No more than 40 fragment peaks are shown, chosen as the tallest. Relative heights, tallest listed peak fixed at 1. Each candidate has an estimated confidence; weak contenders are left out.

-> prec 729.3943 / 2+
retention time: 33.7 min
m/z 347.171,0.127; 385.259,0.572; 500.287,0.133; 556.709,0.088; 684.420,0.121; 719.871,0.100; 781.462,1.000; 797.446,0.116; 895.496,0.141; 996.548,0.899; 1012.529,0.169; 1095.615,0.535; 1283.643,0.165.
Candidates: unassigned

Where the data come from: The sample derives from Arabidopsis thaliana. Sample details: strain: Col-0; time: 2.5 weeks growth; medium: soil, 16 hour photoperiod. Cleavage enzyme: trypsin. Acquisition was done on Q Exactive.